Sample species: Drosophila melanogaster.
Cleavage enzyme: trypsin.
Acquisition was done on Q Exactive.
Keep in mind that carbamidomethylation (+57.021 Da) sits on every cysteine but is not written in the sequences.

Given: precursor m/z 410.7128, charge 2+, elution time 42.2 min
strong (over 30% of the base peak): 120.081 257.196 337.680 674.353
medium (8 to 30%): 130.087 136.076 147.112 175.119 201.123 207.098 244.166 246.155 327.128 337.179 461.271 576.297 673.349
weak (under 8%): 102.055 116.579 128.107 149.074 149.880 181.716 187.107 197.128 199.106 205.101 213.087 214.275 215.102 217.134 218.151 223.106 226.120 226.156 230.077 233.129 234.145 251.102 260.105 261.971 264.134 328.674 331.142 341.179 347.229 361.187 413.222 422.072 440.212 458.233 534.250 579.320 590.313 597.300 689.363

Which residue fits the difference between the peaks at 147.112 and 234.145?
The match is serine (S): gap 87.033, residue mass 87.032.

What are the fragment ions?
[(147.11, "y1"), (234.15, "y2"), (347.23, "y3"), (461.27, "y4"), (576.30, "y5"), (673.35, "y6"), (337.18, "y6^2"), (130.09, "y1-NH3"), (217.13, "a2"), (201.12, "internal-LS"), (213.09, "internal-PD"), (230.08, "internal-DN"), (327.13, "internal-PDN"), (440.21, "internal-PDNL"), (120.08, "imm F")]

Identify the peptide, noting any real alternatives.
FPDNLSK
Certainty: 0.99
Competing matches: -